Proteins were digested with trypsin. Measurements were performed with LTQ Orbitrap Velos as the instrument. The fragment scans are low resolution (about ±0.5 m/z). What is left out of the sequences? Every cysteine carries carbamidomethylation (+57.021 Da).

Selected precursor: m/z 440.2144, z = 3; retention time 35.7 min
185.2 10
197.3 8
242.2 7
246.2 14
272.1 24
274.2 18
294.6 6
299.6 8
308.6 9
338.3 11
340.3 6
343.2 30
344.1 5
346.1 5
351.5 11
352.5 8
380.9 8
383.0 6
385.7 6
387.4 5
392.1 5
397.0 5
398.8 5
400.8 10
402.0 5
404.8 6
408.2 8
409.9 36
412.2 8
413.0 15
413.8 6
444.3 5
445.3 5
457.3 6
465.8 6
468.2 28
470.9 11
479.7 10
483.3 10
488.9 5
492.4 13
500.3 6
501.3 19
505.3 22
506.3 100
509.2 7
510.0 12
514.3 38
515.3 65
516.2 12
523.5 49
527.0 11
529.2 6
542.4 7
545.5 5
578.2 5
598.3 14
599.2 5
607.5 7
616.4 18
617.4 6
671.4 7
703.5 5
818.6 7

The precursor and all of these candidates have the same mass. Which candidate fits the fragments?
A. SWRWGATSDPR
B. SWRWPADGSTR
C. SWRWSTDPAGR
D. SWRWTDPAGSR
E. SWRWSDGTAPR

E (SWRWSDGTAPR). b and y ion matches: 9 for A, 7 for B, 9 for C, 9 for D and 14 for E.

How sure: confident
Ion assignments: 272.1 = y2, 343.2 = y3, 444.3 = y4, 501.3 = y5, 445.3 = y8++, 523.5 = y9++, 274.2 = b2, 409.9 = b6++, 488.9 = b8++, 483.3 = y5-H2O, 514.3 = y9-H2O++, 412.2 = b3-H2O, 400.8 = b6-H2O++, 479.7 = b8-H2O++, 515.3 = b9-H2O++, 246.2 = a2, 308.6 = y6++ or b4++, 598.3 = b4-H2O or y6-H2O, 616.4 = y6 or b4